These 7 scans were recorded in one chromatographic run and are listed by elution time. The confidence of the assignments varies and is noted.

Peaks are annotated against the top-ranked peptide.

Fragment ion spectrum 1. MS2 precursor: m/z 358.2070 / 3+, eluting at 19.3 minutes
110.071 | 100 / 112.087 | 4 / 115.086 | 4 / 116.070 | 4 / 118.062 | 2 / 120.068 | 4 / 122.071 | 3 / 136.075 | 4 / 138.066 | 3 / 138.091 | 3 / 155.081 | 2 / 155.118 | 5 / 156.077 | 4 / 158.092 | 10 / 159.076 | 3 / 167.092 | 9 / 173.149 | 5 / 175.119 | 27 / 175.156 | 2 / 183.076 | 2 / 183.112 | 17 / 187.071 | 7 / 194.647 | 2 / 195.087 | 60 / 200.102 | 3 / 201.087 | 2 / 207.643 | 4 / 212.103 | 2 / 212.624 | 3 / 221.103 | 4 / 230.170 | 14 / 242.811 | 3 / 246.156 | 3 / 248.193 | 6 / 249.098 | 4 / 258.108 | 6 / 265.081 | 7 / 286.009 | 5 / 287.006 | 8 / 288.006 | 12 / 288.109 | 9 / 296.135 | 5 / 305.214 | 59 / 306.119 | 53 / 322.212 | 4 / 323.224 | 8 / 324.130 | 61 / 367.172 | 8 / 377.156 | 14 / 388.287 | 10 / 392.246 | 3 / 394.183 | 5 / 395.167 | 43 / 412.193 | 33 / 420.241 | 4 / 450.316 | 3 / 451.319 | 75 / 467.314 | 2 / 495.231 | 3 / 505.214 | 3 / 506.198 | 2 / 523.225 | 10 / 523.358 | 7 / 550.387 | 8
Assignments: H immonium 110.071, GE-CO internal 159.076, a2 167.092, EA-H2O internal 183.076, GE internal 187.071, b2 195.087, AQ internal 200.102, EA internal 201.087, GEA internal 258.108, a3 296.135, whole tag 305.214, b3-H2O 306.119, b3 324.130, a4 367.172, b4-H2O 377.156, b4 395.167, y1 451.319, a5 495.231, b5-H2O 505.214, b5-NH3 506.198, b5 523.225, y2 550.387
Peptide: HGEAQVK[TMTpro]
Assignment confidence: 98%
Formula: C40[13C]7H78N12[15N]2O14 | Calculated mass: 1071.5997 Da | Cleavages seen: 5 of 6 | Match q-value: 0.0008

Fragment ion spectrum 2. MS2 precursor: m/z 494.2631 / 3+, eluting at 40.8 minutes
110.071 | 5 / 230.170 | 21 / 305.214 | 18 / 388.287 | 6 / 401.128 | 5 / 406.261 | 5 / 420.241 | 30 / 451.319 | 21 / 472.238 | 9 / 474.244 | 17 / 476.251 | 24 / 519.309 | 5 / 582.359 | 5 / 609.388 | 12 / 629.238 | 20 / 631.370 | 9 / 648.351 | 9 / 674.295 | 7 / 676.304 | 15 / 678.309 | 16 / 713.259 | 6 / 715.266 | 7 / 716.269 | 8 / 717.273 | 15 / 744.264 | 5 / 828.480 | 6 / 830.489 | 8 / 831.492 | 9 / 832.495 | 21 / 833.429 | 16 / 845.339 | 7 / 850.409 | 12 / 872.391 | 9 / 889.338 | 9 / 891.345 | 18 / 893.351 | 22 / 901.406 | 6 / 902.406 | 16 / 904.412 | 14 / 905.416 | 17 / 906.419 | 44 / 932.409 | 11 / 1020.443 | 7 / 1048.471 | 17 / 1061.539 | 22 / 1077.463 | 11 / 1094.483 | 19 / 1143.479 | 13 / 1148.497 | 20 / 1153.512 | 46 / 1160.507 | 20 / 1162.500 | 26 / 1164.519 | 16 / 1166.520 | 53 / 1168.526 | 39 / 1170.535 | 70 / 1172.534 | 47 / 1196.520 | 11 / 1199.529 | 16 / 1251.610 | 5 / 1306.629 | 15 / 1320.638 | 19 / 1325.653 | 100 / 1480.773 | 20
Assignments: whole tag 305.214, b1 420.241, y1 451.319, b2 519.309, y3 609.388, b3 648.351, y5 833.429, b5 872.391, y7 1061.539, parent 1480.773
Peptide: [TMTpro]-DVESDSAK[TMTpro] with a sodium ion in place of a proton (+21.982 Da); the site is not settled
Assignment confidence: 40%

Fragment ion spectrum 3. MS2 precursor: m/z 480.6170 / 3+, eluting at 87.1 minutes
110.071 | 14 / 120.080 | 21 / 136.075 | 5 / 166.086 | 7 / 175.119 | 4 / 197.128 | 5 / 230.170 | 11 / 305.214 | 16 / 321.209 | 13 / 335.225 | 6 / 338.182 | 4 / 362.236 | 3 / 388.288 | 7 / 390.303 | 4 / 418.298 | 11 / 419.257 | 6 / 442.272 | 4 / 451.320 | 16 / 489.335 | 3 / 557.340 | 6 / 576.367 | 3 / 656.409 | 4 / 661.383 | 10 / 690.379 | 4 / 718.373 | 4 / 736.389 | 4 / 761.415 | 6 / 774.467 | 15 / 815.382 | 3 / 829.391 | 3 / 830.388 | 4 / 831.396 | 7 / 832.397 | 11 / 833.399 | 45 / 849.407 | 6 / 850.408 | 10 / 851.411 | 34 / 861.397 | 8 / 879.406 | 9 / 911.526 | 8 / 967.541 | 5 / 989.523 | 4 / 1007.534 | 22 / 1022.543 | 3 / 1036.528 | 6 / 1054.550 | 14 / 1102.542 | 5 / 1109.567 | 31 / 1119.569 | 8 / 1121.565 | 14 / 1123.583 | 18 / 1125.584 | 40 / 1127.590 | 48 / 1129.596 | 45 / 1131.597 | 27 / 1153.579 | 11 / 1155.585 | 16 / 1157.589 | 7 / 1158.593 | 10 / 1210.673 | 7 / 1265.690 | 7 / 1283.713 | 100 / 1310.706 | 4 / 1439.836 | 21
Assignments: Y immonium 136.075, whole tag 305.214, a1 390.303, b1 418.298, y1 451.320, b2 489.335, b3 576.367, b6 989.523, y6 1022.543, parent 1439.836
Peptide: [TMTpro]-LASYLDK[TMTpro] + a sodium ion in place of a proton (+21.982 Da) (site open)
Assignment confidence: 30%

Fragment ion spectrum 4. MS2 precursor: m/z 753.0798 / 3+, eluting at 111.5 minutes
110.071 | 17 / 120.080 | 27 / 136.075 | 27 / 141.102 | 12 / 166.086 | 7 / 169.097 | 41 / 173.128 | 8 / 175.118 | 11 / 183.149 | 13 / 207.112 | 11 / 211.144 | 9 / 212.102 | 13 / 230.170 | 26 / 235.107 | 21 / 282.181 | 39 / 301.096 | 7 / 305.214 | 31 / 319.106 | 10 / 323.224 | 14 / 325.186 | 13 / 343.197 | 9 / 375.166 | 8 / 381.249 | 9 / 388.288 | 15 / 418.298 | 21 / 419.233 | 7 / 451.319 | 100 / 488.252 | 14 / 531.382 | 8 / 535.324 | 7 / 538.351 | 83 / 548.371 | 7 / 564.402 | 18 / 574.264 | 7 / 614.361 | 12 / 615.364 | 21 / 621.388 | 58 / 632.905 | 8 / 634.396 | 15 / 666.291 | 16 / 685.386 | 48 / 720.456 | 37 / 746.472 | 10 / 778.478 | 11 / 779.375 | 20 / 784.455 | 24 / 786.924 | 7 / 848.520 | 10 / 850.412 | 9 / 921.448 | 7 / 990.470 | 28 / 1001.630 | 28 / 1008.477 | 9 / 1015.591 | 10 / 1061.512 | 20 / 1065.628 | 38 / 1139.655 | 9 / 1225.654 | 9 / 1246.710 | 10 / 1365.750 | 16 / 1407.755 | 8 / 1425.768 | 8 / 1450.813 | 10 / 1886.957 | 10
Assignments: Y immonium 136.075, a2 207.112, b2 235.107, ALP internal 282.181, C[Carbamidomethyl]SA-H2O internal 301.096, whole tag 305.214, C[Carbamidomethyl]SA internal 319.106, y3^2 343.197, PALV internal 381.249, y1 451.319, y2 538.351, y3-CH4SO 621.388, b6 666.291, y3 685.386, y4-CH4SO 720.456, b7 779.375, y4 784.455, b8 850.412, b9 921.448, b10-H2O 990.470, y7-CH4SO 1001.630, b10 1008.477, b11-H2O 1061.512, y7 1065.628
Peptide: YAIC[Carbamidomethyl]SALAASALPALVM[Oxidation]SK[TMTpro]
Assignment confidence: 99%
Formula: C94[13C]7H170N22[15N]2O29S2 | Calculated mass: 2256.2183 Da | Cleavages seen: 11 of 18 | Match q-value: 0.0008

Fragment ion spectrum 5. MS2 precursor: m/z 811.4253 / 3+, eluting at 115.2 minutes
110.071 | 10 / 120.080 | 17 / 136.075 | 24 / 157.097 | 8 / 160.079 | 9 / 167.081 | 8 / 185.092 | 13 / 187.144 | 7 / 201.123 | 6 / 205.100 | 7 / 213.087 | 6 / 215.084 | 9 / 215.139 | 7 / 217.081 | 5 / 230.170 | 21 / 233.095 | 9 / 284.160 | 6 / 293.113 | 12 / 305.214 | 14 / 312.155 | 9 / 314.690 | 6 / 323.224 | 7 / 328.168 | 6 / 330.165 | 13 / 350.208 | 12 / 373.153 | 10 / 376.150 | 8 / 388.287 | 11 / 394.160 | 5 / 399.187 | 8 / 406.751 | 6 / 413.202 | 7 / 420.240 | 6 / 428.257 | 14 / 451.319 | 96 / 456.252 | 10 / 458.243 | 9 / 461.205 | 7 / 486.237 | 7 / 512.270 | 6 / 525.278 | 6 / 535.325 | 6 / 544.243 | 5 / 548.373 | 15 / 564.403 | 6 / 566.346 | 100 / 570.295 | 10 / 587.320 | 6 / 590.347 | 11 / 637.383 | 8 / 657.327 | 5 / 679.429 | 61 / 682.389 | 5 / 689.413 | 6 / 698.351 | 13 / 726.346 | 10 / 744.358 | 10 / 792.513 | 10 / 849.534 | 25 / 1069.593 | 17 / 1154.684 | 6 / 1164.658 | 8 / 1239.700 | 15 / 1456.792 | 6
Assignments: Y immonium 136.075, PS-CO internal 157.097, PS-H2O internal 167.081, PS internal 185.092, TL-CO internal 187.144, LS internal 201.123, a2 205.100, b2-H2O 215.084, TL internal 215.139, DT internal 217.081, b2 233.095, YE internal 293.113, whole tag 305.214, TLD-H2O internal 312.155, b3-H2O 328.168, TLD internal 330.165, PSMG internal 373.153, YET-H2O internal 376.150, YET internal 394.160, y1 451.319, b4 461.205, PSMGL internal 486.237, b5-H2O 544.243, y2 566.346, b6-H2O 657.327, y3 679.429, b7-H2O 744.358, y4 792.513, y5 849.534, y8 1164.658
Peptide: MTLDTLSIYETPSMGLLDK[TMTpro]
Assignment confidence: 90%
Formula: C101[13C]7H179N21[15N]2O35S2 | Calculated mass: 2431.2551 Da | Cleavages seen: 8 of 18 | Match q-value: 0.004

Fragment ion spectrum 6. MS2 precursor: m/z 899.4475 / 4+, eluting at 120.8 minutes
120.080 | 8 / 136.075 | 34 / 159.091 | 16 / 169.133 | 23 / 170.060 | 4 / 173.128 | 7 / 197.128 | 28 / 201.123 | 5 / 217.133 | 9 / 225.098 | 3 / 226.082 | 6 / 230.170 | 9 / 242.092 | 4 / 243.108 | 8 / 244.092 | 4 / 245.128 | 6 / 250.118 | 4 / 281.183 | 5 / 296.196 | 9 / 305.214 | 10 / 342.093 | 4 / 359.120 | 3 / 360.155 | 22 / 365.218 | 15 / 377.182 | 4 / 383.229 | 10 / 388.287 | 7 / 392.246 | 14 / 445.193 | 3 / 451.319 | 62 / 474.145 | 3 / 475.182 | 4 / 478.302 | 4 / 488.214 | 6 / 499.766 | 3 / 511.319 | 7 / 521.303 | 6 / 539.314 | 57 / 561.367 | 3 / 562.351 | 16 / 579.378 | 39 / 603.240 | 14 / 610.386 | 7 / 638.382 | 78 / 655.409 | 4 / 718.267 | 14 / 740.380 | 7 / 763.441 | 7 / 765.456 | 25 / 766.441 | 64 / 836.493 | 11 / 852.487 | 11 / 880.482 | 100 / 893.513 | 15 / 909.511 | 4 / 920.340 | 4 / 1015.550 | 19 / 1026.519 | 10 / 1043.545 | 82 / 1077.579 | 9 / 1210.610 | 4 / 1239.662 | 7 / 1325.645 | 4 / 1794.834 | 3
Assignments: F immonium 120.080, Y immonium 136.075, W immonium 159.091, PV-CO internal 169.133, SI-CO internal 173.128, PV internal 197.128, SI internal 201.123, PF-CO internal 217.133, QN internal 243.108, DQ internal 244.092, PF internal 245.128, PVV internal 296.196, whole tag 305.214, DQD internal 359.120, DPF internal 360.155, y3^2 383.229, b1 392.246, SIED internal 445.193, y1 451.319, DQDD internal 474.145, DPFD internal 475.182, PFDQ internal 488.214, a2 511.319, b2-H2O 521.303, b2 539.314, y2-H2O 561.367, y2-NH3 562.351, y2 579.378, PFDQD internal 603.240, a3 610.386, b3 638.382, PFDQDD internal 718.267, y3 765.456, b4 766.441, y4 836.493, a5 852.487, b5 880.482, y5 893.513, a6 1015.550, b6-NH3 1026.519, b6 1043.545, y7 1210.610, b8 1239.662, y8 1325.645, y12-H2O 1794.834
Peptide: [TMTpro]-SFVQNYPVVSIEDPFDQDDW[Oxidation]GAWQK[TMTpro]
Assignment confidence: 70%

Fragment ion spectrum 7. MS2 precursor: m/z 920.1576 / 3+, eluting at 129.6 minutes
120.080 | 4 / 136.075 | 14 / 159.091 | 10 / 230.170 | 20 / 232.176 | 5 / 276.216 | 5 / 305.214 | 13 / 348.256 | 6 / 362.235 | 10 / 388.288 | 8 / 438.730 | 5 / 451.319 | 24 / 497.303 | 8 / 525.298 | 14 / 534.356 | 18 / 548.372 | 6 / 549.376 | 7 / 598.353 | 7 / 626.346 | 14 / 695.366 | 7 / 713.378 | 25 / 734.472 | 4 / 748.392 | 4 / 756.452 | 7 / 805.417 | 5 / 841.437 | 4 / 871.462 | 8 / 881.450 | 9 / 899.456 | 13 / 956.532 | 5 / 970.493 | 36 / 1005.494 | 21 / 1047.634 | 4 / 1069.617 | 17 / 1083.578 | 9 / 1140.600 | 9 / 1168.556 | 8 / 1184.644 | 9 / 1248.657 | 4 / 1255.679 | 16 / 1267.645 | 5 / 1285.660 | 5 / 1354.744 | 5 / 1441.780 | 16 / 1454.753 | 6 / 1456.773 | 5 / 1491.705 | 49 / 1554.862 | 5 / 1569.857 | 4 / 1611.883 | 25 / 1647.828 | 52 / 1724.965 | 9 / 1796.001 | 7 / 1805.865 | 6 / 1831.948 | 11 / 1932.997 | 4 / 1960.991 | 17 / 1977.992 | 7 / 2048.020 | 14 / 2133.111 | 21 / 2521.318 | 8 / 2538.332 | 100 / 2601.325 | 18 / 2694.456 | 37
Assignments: Y immonium 136.075, W immonium 159.091, whole tag 305.214, b1 362.235, y1 451.319, a2 497.303, b2 525.298, y2-CH4SO 534.356, y2 598.353, b3 626.346, b4-H2O 695.366, b4 713.378, y4-CH4SO 734.472, a5 871.462, b5-H2O 881.450, b5 899.456, b6 970.493, y7-CH4SO 1047.634, b7 1083.578, b8 1140.600, y8-CH4SO 1184.644, y9-CH4SO 1255.679, y10-CH4SO 1354.744, y11-CH4SO 1441.780, y12-CH4SO 1554.862, y13-CH4SO 1611.883, b13 1647.828, y14-CH4SO 1724.965, y15-CH4SO 1796.001, b15 1831.948, a16 1932.997, b16 1960.991, b17 2048.020, y17 2133.111
Peptide: [TMTpro]-GYTSWAIGLSVADLAESIM[Oxidation]K[TMTpro], carrying a sodium ion in place of a proton (+21.982 Da) at an undetermined site
Assignment confidence: 90%

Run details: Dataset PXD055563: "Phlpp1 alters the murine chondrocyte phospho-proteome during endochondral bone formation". Taxon: Mus musculus. Conditions of this sample: material: chondrocytes; extract: total protein (unenriched); fraction: 03. The protein sample was treated with trypsin for digestion. Acquisition instrument: Orbitrap Fusion Lumos.